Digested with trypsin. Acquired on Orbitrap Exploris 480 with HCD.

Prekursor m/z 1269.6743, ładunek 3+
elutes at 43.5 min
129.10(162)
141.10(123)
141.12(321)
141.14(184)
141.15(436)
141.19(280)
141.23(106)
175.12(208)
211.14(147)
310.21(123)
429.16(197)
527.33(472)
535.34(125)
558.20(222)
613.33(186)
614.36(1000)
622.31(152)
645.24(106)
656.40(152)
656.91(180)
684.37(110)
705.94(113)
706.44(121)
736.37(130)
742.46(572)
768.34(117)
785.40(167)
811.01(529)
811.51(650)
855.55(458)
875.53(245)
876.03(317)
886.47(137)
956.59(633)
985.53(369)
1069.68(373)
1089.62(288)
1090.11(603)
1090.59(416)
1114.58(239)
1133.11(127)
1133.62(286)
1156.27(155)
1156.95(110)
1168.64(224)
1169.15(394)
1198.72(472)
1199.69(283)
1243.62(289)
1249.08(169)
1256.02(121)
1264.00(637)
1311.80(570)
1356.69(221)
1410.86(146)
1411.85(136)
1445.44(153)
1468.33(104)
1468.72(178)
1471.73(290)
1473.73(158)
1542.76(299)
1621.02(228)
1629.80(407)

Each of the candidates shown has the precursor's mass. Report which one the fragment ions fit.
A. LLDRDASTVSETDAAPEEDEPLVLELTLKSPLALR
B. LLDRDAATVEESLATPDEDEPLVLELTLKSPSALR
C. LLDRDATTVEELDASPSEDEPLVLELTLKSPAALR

C fits best.

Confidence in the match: confident
Marked peaks:
y6 614.36
y15(2+) iso1 811.51
precursor-NH3(3+) 1264.00
y9 956.59
y7 742.46
y12 1311.80
y15(2+) 811.01
y5 527.33
y11 1198.72
y8 855.55
b15 1629.80
y22(2+) iso1 1169.15
y10 1069.68
b9 985.53
y16(2+) iso1 876.03
b14 1542.76
b13 1471.73
b11 1243.62
y20(2+) 1089.62
y21(2+) iso1 1133.62
y16(2+) 875.53
b10 1114.58
y15 1621.02
y22(2+) 1168.64
internal PSEDE 558.20
b12 1356.69
y1 175.12
internal PSED 429.16
b5 613.33
y12(2+) iso1 656.91
b11(2+) 622.31
y12(2+) 656.40
internal PL 211.14
y13 1410.86
b8 886.47
b13(2+) 736.37
y21(2+) 1133.11
y10(2+) 535.34
internal PLV 310.21
y13(2+) iso1 706.44
y13(2+) 705.94
b6 684.37